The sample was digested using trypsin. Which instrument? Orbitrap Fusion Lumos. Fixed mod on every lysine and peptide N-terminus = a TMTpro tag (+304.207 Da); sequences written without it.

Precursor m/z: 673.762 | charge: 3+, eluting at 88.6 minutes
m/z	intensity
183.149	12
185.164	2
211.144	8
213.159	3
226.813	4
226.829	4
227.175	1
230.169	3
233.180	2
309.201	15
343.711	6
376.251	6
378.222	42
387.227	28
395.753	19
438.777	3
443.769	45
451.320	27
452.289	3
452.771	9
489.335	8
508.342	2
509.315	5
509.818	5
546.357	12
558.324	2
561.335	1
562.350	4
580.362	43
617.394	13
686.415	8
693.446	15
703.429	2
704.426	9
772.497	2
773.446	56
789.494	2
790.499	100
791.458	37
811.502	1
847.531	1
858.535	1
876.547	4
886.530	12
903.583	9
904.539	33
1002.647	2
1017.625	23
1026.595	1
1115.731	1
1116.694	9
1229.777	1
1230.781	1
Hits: {"ALGASSILVLPIEK": "almost certain, 99%"}
PTMs: only the fixed ones | Theoretical neutral mass: 2018.2637 Da | Cleavages seen: 13 of 13 | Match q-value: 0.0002 | Precursor neutral mass: 2018.264 Da | Order not fixed by the main ion series: none
Peak annotations:
183.149	12	int. LP-CO
185.164	2	int. LV-CO
211.144	8	int. LP
213.159	3	int. LV
226.813	4	none
226.829	4	none
227.175	1	int. IL
230.169	3	none
233.180	2	none
309.201	15	none
343.711	6	none
376.251	6	b1
378.222	42	none
387.227	28	none
395.753	19	y4(2+)
438.777	3	none
443.769	45	none
451.320	27	y1
452.289	3	none
452.771	9	none
489.335	8	b2
508.342	2	none
509.315	5	none
509.818	5	none
546.357	12	b3
558.324	2	none
561.335	1	none
562.350	4	y2-H2O
580.362	43	y2
617.394	13	b4
686.415	8	b5-H2O
693.446	15	y3
703.429	2	none
704.426	9	b5
772.497	2	none
773.446	56	b6-H2O
789.494	2	none
790.499	100	y4
791.458	37	b6
811.502	1	none
847.531	1	none
858.535	1	none
876.547	4	a7
886.530	12	b7-H2O
903.583	9	y5
904.539	33	b7
1002.647	2	y6
1017.625	23	b8
1026.595	1	none
1115.731	1	y7
1116.694	9	b9
1229.777	1	b10
1230.781	1	b10+i